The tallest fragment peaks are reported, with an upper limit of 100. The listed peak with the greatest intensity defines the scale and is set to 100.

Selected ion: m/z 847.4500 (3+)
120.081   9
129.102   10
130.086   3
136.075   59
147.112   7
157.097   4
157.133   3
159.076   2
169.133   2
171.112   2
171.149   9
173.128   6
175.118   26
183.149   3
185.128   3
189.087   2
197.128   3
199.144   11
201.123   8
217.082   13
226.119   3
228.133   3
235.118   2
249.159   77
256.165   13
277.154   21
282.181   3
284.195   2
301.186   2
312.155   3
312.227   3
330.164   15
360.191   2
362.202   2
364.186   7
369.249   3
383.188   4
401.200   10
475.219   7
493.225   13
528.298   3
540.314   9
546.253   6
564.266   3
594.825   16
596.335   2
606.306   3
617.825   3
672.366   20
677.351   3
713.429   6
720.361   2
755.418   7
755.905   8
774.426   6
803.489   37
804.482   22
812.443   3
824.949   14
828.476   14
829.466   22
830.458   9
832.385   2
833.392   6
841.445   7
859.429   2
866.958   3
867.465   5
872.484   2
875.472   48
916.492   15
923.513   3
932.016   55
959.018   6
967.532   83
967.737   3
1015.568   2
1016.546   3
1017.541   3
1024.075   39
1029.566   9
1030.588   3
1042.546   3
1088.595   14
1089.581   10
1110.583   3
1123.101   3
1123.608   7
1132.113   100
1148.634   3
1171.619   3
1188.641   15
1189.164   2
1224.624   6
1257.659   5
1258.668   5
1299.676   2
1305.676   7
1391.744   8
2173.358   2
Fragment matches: imm(Y) at 136.075, internal LA-CO at 157.133, internal SA at 159.076, internal IS-CO at 173.128, y1 at 175.118, internal LA at 185.128, internal SE-CO at 189.087, internal IS at 201.123, internal SE at 217.082, internal PH at 235.118, a2 at 249.159, b2 at 277.154, internal ISE-H2O at 312.155, internal ISE at 330.164, b3 at 364.186, internal SELA at 401.200, b4-H2O at 475.219, b4 at 493.225, b5 at 606.306, y6 at 672.366, b6 at 677.351, b13++ at 755.905, y13++ at 774.426, b14++ at 812.443, y14++ at 824.949, prec-NH3+++ at 841.445, y15-NH3++ at 866.958, y15-NH3++ isotope at 867.465, y15++ at 875.472, y8 at 916.492, y16++ at 932.016, y17-NH3++ at 959.018, y17++ at 967.532, y18-NH3++ at 1015.568, b18-H2O++ at 1017.541, y18++ at 1024.075, y9 at 1029.566, y19++ at 1088.595, y20-H2O++ at 1123.101, y20-NH3++ at 1123.608, y20++ at 1132.113, b10 at 1148.634, y12 at 1391.744
Top candidate: YISELAITTRPHQIIMPSAIER as its M+1 isotope (confidence 90%)
Modifications: none
Chemical formula: C113H187N31O33S
Calculated mass: 2538.3628 Da
Cleavages seen: 13 of 21
Protein: Ubiquitin carboxyl-terminal hydrolase 9X (USP9X, Q93008)
Location: 1968-1989
Taxon: Homo sapiens
Measured neutral mass: 2539.328 Da (M+1 peak)
Order taken from the database: Y1-I2, P11-Q13, I15-M16, P17-E21

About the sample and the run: The biological material was derived from Homo sapiens. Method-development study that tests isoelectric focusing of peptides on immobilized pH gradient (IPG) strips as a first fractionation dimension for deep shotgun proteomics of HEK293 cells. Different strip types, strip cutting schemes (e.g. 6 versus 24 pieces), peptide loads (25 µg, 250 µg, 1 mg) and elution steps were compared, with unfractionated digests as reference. Sample details: run type: fraction series; strain: HEK293; material: cells; dose: 1 mg peptide; fraction: 04. The digesting enzyme was trypsin. The spectra were recorded with HCD fragmentation.